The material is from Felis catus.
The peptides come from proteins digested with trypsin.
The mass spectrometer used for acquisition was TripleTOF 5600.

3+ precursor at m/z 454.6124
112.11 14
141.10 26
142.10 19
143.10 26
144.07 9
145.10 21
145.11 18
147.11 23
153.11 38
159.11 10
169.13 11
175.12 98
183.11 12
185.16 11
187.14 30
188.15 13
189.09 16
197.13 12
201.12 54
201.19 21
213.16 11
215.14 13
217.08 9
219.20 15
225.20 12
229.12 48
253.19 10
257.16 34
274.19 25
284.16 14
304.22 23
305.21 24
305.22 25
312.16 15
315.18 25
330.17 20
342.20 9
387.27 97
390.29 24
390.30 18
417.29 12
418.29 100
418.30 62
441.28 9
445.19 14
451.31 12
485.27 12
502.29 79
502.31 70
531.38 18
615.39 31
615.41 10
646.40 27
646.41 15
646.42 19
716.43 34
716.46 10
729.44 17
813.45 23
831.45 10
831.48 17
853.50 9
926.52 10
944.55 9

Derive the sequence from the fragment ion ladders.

Precursor record: m/z 454.6124 | charge 3+ | neutral mass 1360.815 Da.

y ions read from the C-terminal end; the starting point is water plus a proton (19.018):
y1 175.12: +156.10 = R
y2 274.19: +99.07 = V
y3 387.27: +113.08 = L/I
y4 502.29: +115.02 = D
y5 615.39: +113.10 = L/I
y6 716.43: +101.04 = T
y7 831.45: +115.02 = D
y8 944.55: +113.10 = L/I
From the final y ion to the full peptide (MH+): 417.27 = L/I with the terminal +304.21

Take a proton (1.007) as the start and read the b series from the N-terminus:
b1 418.29: +417.28 = L/I with the terminal +304.21
b2 531.38: +113.09 = L/I
b3 646.41: +115.03 = D

The peptide matched here is (+304.21)-ILDTIDIVR; its mass is calculated as 1360.823 Da. These steps cannot tell L from I.

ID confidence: 0.99
Fragment matches: 175.12 y1 | 274.19 y2 | 387.27 y3 | 502.29 y4 | 615.39 y5 | 716.43 y6 | 831.45 y7 | 944.55 y8 | 418.29 b1 | 531.38 b2 | 646.41 b3 | 257.16 y2-NH3 | 485.27 y4-NH3 | 813.45 y7-H2O | 926.52 y8-H2O | 729.44 b4-H2O | 390.30 a1 | 342.20 IDI internal | 445.19 DTID internal